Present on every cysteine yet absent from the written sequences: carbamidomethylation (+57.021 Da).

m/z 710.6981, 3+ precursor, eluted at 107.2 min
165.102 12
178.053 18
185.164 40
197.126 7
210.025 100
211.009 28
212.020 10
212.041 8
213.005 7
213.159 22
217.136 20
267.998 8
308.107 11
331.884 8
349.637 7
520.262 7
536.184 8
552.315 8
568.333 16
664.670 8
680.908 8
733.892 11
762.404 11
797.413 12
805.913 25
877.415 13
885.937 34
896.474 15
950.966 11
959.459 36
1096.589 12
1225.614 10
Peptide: VLFCSGQIESIVNDHRQK - 99%
Bond coverage: 9 of 17; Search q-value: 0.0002; Measured neutral mass: 2129.072 Da; Residues the ladder does not order: V1-L2, Q7-E9, S10-I11, N13-D14, H15-K18
Identified fragments: y_4 at 568.33; y_6 at 797.41; y_7 at 896.47; y_9 at 1096.59; y_12^2 at 733.89; y_13^2 at 762.40; y_14^2 at 805.91; y_15^2 at 885.94; y_16^2 at 959.46; b_2 at 213.16; b_4 at 520.26; y_15-NH3^2 at 877.42; y_16-NH3^2 at 950.97; a_2 at 185.16; FC internal at 308.11

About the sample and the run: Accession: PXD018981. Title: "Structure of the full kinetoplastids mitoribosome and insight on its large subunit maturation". The study covers Leishmania tarentolae and Trypanosoma cruzi cruzi. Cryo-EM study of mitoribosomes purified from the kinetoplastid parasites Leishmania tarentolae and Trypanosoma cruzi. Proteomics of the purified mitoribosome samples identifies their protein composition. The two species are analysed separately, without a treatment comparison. Protease used: trypsin. For these measurements the instrument was Q Exactive.